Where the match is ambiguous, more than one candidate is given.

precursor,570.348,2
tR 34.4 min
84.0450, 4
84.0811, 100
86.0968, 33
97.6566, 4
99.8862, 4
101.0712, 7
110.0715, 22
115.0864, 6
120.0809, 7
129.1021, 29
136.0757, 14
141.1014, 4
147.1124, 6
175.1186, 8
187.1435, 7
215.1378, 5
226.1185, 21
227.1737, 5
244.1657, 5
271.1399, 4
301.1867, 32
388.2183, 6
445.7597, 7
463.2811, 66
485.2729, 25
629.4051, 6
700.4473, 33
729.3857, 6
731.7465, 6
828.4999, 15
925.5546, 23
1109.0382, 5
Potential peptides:
#1 LTPQAVK[GG]IR, probability 99%
Mods: a diglycine remnant of ubiquitin on K7
Elemental formula: C50H90N16O14
Calculated mass: 1138.6822 Da
Share of listed intensity explained: 39%
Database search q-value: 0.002
Order not fixed by the main ion series: L1-T2, V6-I8
Peak annotations: 84.0450 is immonium Q-NH3, 86.0968 is immonium L/I, 101.0712 is immonium Q, 175.1186 is y1, 187.1435 is a2, 215.1378 is b2, 463.2811 is y7++, 629.4051 is y4, 700.4473 is y5, 828.4999 is y6, 925.5546 is y7

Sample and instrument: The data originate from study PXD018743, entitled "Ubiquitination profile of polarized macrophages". Organism: Mus musculus. Recorded for this sample: material: macrophages; treatment: interleukin-4; extract: K-ε-GG ubiquitin remnant peptide enrichment. The proteins were cleaved with trypsin. Instrument used: Q Exactive. Fragmentation used: HCD.